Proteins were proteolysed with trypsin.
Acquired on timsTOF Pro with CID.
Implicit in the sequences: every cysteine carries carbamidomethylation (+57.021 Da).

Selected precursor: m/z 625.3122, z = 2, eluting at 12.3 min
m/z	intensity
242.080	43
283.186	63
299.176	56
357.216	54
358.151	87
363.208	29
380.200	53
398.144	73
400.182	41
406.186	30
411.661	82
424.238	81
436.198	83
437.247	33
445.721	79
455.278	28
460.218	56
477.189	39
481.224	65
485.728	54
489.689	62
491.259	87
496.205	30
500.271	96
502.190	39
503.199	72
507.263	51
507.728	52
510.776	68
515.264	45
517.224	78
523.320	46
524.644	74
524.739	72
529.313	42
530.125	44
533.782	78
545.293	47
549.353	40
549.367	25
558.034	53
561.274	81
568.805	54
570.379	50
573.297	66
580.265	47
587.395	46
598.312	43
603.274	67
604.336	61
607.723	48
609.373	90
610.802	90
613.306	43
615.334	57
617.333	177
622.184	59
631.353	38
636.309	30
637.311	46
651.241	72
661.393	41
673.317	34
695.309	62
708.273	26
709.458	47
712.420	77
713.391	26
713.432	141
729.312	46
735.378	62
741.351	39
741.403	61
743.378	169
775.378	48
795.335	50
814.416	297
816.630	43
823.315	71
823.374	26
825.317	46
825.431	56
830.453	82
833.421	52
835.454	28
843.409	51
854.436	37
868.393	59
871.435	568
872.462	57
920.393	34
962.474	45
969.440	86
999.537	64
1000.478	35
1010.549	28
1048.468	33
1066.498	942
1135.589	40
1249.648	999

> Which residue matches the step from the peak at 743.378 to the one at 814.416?
Delta = 71.038; match: alanine (A) (residue mass 71.037).

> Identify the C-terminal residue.
Arginine [R].

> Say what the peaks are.
y9²⁺ 500.271
b5 507.263
y4 515.264
b6 636.309
b7 735.378
y6 743.378
y7 814.416
y8 871.435
y9 999.537

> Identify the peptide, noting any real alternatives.
- SYKGAEVPENR [99%]

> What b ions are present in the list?
b5, b6 and b7.